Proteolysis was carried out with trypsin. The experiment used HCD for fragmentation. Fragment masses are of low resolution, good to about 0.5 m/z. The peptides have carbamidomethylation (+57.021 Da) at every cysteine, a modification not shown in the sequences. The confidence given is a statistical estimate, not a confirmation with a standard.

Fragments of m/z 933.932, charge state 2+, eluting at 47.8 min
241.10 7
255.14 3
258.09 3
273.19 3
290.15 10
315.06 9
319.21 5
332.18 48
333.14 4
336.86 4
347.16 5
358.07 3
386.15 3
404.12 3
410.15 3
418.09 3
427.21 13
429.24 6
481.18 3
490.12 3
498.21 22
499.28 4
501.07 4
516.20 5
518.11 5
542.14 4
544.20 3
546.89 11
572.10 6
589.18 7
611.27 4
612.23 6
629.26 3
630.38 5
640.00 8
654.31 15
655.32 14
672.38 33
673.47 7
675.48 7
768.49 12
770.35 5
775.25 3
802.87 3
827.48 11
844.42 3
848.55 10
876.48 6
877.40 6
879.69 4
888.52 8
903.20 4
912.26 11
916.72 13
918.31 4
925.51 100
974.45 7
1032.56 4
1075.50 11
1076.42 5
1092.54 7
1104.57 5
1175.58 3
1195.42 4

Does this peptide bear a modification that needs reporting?
The answer is no.

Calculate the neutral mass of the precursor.
With 1.00728 as the proton mass, (m/z − 1.00728) × 2 = 1865.849 Da.

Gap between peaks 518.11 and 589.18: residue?
The peaks are 71.07 apart, matching alanine (A) with residue mass 71.04.

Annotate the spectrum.
273.19 → y2-NH3
290.15 → y2
315.06 → b3-NH3
332.18 → b3
429.24 → y3-NH3
490.12 → a4
501.07 → b4-NH3
518.11 → b4
546.89 → y9++
572.10 → b5-NH3
589.18 → b5
611.27 → y10++
629.26 → b6-NH3
640.00 → y11++
654.31 → y5-H2O
672.38 → y5
673.47 → y5 M+1
768.49 → y13++
770.35 → y6-NH3
775.25 → b7
827.48 → y7-NH3
844.42 → y7
848.55 → y14++
974.45 → y8-NH3
1075.50 → y9-NH3
1076.42 → y9-NH3 M+1
1092.54 → y9
1195.42 → b11

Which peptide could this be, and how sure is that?
NGCWAGETFGDLLRDR, secure